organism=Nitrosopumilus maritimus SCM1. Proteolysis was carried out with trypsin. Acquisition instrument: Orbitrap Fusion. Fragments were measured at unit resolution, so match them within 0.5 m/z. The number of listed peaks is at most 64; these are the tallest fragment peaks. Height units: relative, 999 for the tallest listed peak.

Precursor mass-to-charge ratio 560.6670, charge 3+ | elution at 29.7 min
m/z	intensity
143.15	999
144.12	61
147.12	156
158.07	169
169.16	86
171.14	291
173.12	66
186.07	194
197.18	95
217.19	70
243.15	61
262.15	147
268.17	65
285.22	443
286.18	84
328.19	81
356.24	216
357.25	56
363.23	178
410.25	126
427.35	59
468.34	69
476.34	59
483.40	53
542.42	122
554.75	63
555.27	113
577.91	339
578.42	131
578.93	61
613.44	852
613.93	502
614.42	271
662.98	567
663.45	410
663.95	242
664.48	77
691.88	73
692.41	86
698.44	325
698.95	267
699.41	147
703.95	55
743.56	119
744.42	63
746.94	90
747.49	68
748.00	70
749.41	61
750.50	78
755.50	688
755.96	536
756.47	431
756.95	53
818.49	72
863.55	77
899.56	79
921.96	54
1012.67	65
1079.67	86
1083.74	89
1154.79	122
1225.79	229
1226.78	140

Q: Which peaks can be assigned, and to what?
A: 147.12 (y1 +K) | 262.15 (y2 +D) | 363.23 (y3 +T) | 476.34 (y4 +I) | 743.56 (y7 +PGI) | 899.56 (y8 +R) | 1012.67 (y9 +I) | 1083.74 (y10 +A) | 542.42 (y10²⁺) | 1154.79 (y11 +A) | 577.91 (y11²⁺) | 1225.79 (y12 +A) | 613.44 (y12²⁺) | 662.98 (y13²⁺ +V) | 698.44 (y14²⁺ +A) | 755.50 (y15²⁺ +N) | 171.14 (b2 +GI) | 285.22 (b3 +N) | 356.24 (b4 +A) | 268.17 (b3-NH3) | 143.15 (a2) | 328.19 (a4) | 427.35 (a5) | 554.75 (precursor-H2O³⁺) | 357.25 (b4 isotope) | 744.42 (y7 isotope) | 1226.78 (y12 isotope)

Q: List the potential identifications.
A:
1. GINAVAAAIRPGIITDK	0.99

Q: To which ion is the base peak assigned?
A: m/z 143.15 is a2: the first 2 residues (GI), charge 1+, minus CO.

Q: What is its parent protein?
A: DNA-directed RNA polymerase subunit beta (Nmar_0347, A9A459), residues 377 to 393.